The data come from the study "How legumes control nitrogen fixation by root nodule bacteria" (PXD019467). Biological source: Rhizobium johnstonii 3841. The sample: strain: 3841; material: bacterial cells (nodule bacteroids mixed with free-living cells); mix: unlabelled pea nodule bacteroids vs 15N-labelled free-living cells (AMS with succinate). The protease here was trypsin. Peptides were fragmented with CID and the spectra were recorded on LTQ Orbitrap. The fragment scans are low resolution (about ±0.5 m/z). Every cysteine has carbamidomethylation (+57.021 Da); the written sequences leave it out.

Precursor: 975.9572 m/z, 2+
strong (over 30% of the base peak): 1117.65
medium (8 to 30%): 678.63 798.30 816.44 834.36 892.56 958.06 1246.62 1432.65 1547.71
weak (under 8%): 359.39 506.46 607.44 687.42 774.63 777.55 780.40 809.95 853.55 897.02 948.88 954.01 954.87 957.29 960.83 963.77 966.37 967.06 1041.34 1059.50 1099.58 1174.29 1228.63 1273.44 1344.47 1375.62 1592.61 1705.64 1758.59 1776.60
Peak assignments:
359.39	y3 +LAR
506.46	y4 +F
607.44	y5 +T
678.63	y6 +A
777.55	y7 +V
892.56	y8 +D
963.77	y9 +A
1117.65	y11 +PG
1246.62	y12 +E
1375.62	y13 +E
1432.65	y14 +G
1547.71	y15 +N[+0.9840]
774.63	y15++
809.95	y16++ +A
853.55	y17++ +S
897.02	y18++ +S
834.36	b9
1059.50	b12 +PGA
1273.44	b14 +DV
1344.47	b15 +A
1592.61	b17 +TF
1099.58	y11-H2O
1228.63	y12-H2O
687.42	b8-H2O
816.44	b9-H2O
1041.34	b12-H2O
967.06	prec-H2O++
Sequence: ASSSAN[+0.9840]GEEPGADVATFLAR (prob. 98%)
Calculated monoisotopic mass: 1949.8967 Da; Error: +1.6 ppm; Matched intensity: 81%; Bonds covered: 15 of 19; Organism: Rhizobium johnstonii; Stretches of unproven order: A1-S2, P10-G11, L18-R20